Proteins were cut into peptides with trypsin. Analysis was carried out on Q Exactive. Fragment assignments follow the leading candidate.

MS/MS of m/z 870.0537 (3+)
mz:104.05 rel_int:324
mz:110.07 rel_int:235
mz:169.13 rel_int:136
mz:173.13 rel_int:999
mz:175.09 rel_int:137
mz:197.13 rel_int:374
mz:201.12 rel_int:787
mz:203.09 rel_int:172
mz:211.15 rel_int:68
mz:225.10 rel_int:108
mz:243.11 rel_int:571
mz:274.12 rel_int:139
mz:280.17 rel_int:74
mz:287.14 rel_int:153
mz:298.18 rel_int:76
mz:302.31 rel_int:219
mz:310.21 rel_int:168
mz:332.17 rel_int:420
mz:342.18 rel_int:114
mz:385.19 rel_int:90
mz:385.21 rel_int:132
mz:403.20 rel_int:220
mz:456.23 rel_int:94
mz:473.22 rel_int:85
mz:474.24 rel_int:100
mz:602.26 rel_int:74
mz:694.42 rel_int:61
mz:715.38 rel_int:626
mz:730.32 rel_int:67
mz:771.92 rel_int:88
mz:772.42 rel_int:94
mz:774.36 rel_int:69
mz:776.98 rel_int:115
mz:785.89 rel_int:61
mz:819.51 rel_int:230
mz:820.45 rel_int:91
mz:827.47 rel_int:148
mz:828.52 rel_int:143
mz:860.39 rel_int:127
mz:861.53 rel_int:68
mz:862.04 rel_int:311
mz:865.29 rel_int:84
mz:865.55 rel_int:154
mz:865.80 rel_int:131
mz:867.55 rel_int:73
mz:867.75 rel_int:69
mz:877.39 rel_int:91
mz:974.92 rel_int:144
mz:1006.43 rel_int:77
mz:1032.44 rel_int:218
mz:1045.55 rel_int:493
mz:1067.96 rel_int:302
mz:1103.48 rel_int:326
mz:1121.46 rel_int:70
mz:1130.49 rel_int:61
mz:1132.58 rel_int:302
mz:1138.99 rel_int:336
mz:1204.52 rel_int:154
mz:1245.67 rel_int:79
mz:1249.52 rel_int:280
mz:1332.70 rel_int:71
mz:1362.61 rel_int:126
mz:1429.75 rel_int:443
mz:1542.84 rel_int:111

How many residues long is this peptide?
It contains 25 residues.

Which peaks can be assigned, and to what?
imm M: 104.05
imm H: 110.07
a(2): 173.13
internal MA-CO: 175.09
b(2): 201.12
internal MA: 203.09
y(2)-H2O: 225.10
y(2): 243.11
internal MAA: 274.12
b(3): 332.17
y(3): 342.18
b(4)-H2O: 385.19
b(4): 403.20
b(5)-H2O: 456.23
y(4): 473.22
b(5): 474.24
y(5): 602.26
y(6): 730.32
y(14)^2: 774.36
y(16)^2: 860.39
y(7): 877.39
y(18)^2: 974.92
y(8): 1006.43
y(19)^2: 1032.44
y(20)^2: 1067.96
y(21)^2: 1103.48
y(9): 1121.46
y(22)-NH3^2: 1130.49
y(22)^2: 1138.99
y(23)^2: 1204.52
y(11): 1249.52
y(12): 1362.61

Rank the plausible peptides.
SLMAAADNDGDGKIGADEFQEMVHS
Estimated probability: 0.99

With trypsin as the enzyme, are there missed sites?
1 found, after K13.

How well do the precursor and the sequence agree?
The mass error is +6.7 ppm, as the calculated m/z is 870.0479.

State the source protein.
Parvalbumin (OCM, G3MZH8), residues 85 to 109.